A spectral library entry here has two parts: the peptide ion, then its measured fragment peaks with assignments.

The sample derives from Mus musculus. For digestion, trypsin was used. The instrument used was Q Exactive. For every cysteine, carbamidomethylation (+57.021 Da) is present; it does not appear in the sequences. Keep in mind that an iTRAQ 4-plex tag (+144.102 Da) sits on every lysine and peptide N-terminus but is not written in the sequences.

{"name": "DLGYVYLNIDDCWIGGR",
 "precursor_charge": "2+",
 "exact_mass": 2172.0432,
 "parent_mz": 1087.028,
 "mz": [110.071,112.087,120.081,136.076,145.109,158.092,159.092,175.119,188.151,200.139,228.134,232.140,235.144,249.160,259.093,260.136,263.139,272.135,272.175,276.064,277.154,289.162,291.214,319.121,345.225,347.117,371.134,373.220,385.219,391.091,391.197,402.246,412.231,430.147,430.242,460.201,462.143,486.161,543.229,547.298,565.310,575.294,588.326,593.305,614.267,657.346,664.378,692.374,731.330,748.356,750.353,786.464,827.444,855.439,863.383,935.352,978.409,1082.562,1091.491,1188.509,1205.538,1318.618,1481.684,1580.754],
 "ab": [4.6,3.1,3.4,14.0,8.5,7.5,12.3,16.7,20.5,4.6,8.6,4.9,3.6,3.3,3.1,71.9,4.7,6.0,3.8,6.4,3.6,17.6,8.0,6.9,10.7,10.4,3.6,21.1,6.3,7.6,5.4,12.8,5.7,5.3,100.0,3.9,5.3,3.9,4.6,3.2,96.2,3.5,7.8,90.3,4.5,4.1,11.1,38.9,5.0,66.5,3.5,3.4,3.3,12.2,43.8,3.2,10.5,3.1,8.9,6.5,13.8,13.0,16.8,7.3],
 "assignment": ["","R-NH3 immonium","","Y immonium","whole tag","y_1-NH3","W immonium","y_1","","int(LN-CO)","int(LN)","y_2","int(YV-CO)","int(YL-CO)","","b_1","int(YV)","y_3-NH3","","int(DC)","int(YL)","y_3","","int(CW-CO)","a_2","int(CW)","","b_2","y_4-NH3","int(DDC)","int(YLN)","y_4","b_3-H2O","","b_3","int(CWI)","int(DCW)","","","","a_4","b_4-H2O","y_5","b_4","","","a_5","b_5","y_6-NH3","y_6","","","a_6","b_6","y_7","","y_8","b_8","y_9","y_10-NH3","y_10","y_11","y_12","y_13"]}
Posterior probability: 99%

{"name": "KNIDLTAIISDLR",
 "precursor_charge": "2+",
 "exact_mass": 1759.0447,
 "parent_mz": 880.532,
 "mz": [110.071,120.081,136.076,145.109,156.113,158.092,173.128,175.119,201.123,228.182,268.165,271.176,288.203,291.214,298.140,316.150,330.168,343.161,380.233,383.192,388.267,401.205,417.306,426.142,434.334,478.295,487.301,490.263,513.814,522.815,530.347,531.351,579.363,603.348,615.356,616.438,644.437,661.460,716.436,758.463,759.460,787.469,850.287,872.024,872.547,888.513,900.528,955.587,973.597,1001.597,1013.606,1026.621,1044.629,1116.624,1157.714,1161.495,1229.708,1270.797,1326.725,1329.749,1343.753,1472.858,1598.932,1615.953],
 "ab": [2.1,3.4,2.6,3.6,2.8,4.9,4.3,28.5,4.3,2.3,1.7,8.0,100.0,3.4,2.8,2.0,1.8,1.7,6.8,1.8,2.0,1.9,3.5,1.7,2.2,5.9,4.8,3.3,5.5,6.6,1.7,14.7,1.9,3.8,2.6,9.9,7.8,2.3,2.3,3.9,37.8,6.2,1.9,2.1,7.1,6.4,4.4,5.3,5.6,23.9,2.8,5.1,12.7,10.3,7.9,2.4,6.0,1.8,2.4,1.9,9.2,5.4,2.8,19.8],
 "assignment": ["","","","whole tag","","y_1-NH3","int(IS-CO)","y_1","int(IS)","","","y_2-NH3","y_2","","int(ISD-H2O)","int(ISD)","int(DLT)","int(NID)","","","","int(DLTA)","b_1","","","b_6-H2O 2+","b_6 2+","y_4","b_7-H2O 2+","b_7 2+","","b_2","b_8 2+","y_5","y_11 2+","a_3","b_3","","y_6","","b_4","y_7","","prec-NH3 2+","b_5","y_8","","b_6-H2O","b_6","y_9","","b_7-H2O","b_7","y_10","b_8","","y_11","b_9","y_12-NH3","","y_12","b_11","",""]}
Posterior probability: 99%

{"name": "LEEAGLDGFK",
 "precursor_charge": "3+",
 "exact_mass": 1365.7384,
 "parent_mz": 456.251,
 "mz": [101.071,110.071,120.081,129.066,136.076,143.118,145.109,158.092,159.092,171.113,171.121,175.119,177.102,197.128,220.125,228.134,230.198,231.157,258.193,259.152,276.150,276.666,291.214,294.180,308.173,312.192,316.086,363.198,373.819,375.218,383.154,387.236,402.247,406.159,411.261,411.833,413.227,417.222,429.257,434.248,438.283,439.241,462.267,488.284,495.305,516.279,524.330,526.311,542.343,545.280,552.326,561.335,570.337,587.315,592.322,610.332,626.325,641.411,644.338,660.308,669.406,686.430,766.426,797.468],
 "ab": [21.6,8.6,24.6,4.0,12.7,6.3,30.3,5.9,6.8,4.1,6.4,20.6,5.0,3.7,10.8,5.3,4.8,4.8,10.4,53.2,7.0,5.1,60.5,5.0,3.8,4.4,3.9,11.6,4.8,7.7,6.1,10.4,4.6,7.7,4.2,11.5,4.7,6.1,3.8,4.3,16.4,35.7,7.8,4.8,32.3,27.8,4.6,11.8,18.3,7.2,43.7,7.3,100.0,16.1,8.1,16.7,4.5,4.6,41.0,23.0,34.0,3.9,7.2,5.6],
 "assignment": ["","","F immonium","","","","whole tag","","","","","","","","","","a_1","","b_1","","","","y_1","","","","","","","","","b_2","","","","","","","","","y_2","","","a_3","y_3","b_3","","","","","","","","b_4","y_4-H2O","y_4","b_5-H2O","","b_5","","","","",""]}
Posterior probability: 99%

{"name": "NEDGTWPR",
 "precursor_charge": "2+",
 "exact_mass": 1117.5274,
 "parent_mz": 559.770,
 "mz": [102.055,110.071,112.087,140.082,144.106,145.108,158.092,159.092,175.119,207.138,209.103,230.198,244.093,246.156,255.145,258.193,259.152,260.137,271.176,272.172,291.215,298.097,312.178,329.231,340.656,344.205,360.200,366.188,369.134,383.215,388.195,392.263,401.227,415.242,423.200,431.273,441.225,444.256,445.290,457.289,459.269,460.263,470.248,488.260,502.239,503.221,526.221,543.247,571.333,583.231,616.320,643.281,661.289,672.380,680.305,700.376,731.348,751.342,813.460,860.387,864.426,957.407,973.527,974.432],
 "ab": [14.0,39.3,9.8,10.5,15.1,54.3,27.4,30.4,100.0,12.7,14.2,10.1,11.9,13.2,65.2,19.0,23.4,9.5,20.9,26.4,38.5,21.5,9.8,12.7,9.7,9.7,25.5,11.1,10.9,15.0,11.1,17.9,11.0,12.3,9.6,15.4,11.5,12.0,18.3,34.4,19.0,10.9,28.4,25.5,16.1,29.9,9.3,38.6,49.9,12.3,94.9,23.4,14.9,12.3,28.1,65.7,21.1,41.2,16.1,21.4,20.7,15.6,14.8,98.1],
 "assignment": ["E immonium","","R-NH3 immonium","","","whole tag","y_1-NH3","W immonium","y_1","","","","","","y_2-NH3","","b_1","","","y_2","","","","","","","a_2","","","","b_2","","","","","","y_3-NH3","","","","","","","","","b_3","","","","","y_5","b_5-H2O","b_5","","","","y_6","","","y_7","","","",""]}
Posterior probability: 99%

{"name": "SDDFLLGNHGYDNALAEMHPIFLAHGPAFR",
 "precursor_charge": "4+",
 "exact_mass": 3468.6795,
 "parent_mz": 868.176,
 "mz": [110.071,120.081,136.076,145.109,175.119,183.149,211.144,230.198,258.193,291.215,314.134,329.230,347.168,348.236,358.212,386.252,387.235,412.267,427.218,430.278,447.305,462.195,477.287,485.320,501.352,502.263,511.336,529.347,530.391,547.298,550.822,560.388,587.352,609.263,615.347,648.384,673.359,684.358,686.419,689.430,694.354,714.416,722.349,739.838,741.490,746.391,746.892,755.387,755.443,776.464,796.859,832.377,835.431,855.504,861.485,873.517,924.438,1006.493,1015.547,1020.584,1119.656,1128.631,1225.683,1232.742],
 "ab": [36.6,8.2,5.5,14.4,6.3,5.7,5.9,5.0,9.1,21.4,8.5,4.6,4.4,44.9,3.8,4.7,8.7,24.1,9.8,17.4,29.2,18.8,13.8,10.6,6.0,100.0,29.0,27.2,4.2,9.5,4.0,13.7,9.0,16.9,70.0,4.2,3.8,9.6,5.5,4.5,3.8,48.3,13.9,4.6,4.4,5.7,6.5,4.9,10.1,5.8,10.4,17.3,5.3,3.9,12.3,58.6,3.8,6.6,11.4,37.9,9.7,3.7,28.6,6.1],
 "assignment": ["H immonium","F immonium","Y immonium","whole tag","y_1","","","","","","","","b_2","","int(PIF)","","","","","","","b_3","","","","","","","","y_5","","","","b_4","","","y_12-NH3 2+","y_6","","","a_5","","b_5","b_12 2+","","","","y_7","","","b_13 2+","b_14 2+","b_6","","","","b_16 2+","b_8","y_9","","","y_10","y_11",""]}
Posterior probability: 99%